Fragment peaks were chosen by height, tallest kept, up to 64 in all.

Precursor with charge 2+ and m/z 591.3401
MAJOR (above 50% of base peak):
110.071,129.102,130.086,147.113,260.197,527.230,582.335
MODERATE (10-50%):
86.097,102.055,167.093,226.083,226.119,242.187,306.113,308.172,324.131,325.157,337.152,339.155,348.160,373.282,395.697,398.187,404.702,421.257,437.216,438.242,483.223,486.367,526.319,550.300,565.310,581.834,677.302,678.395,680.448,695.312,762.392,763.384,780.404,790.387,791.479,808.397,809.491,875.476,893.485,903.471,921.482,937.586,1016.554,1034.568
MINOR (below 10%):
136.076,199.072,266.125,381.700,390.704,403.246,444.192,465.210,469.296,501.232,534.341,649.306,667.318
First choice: KMS[+79.9663]IRILIK - very strong
Modified residues: phosphorylation on S3 | Elemental formula: C50H97N14O14PS | Monoisotopic mass: 1180.6767 Da | Precursor error: -9.3 ppm | Share of listed intensity explained: 33% | Order not shown by the fragments: K1-R5
Marked peaks: 86.097 immonium L/I, 129.102 y(1)-H2O, 130.086 y(1)-NH3, 147.113 y(1), 242.187 y(2)-H2O, 260.197 y(2), 373.282 y(3), 469.296 b(8)-H3PO4++, 486.367 y(4), 582.335 parent-H2O++, 937.586 b(8)-H3PO4

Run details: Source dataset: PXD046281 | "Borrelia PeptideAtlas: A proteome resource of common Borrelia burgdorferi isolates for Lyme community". Sample organism: Borreliella burgdorferi. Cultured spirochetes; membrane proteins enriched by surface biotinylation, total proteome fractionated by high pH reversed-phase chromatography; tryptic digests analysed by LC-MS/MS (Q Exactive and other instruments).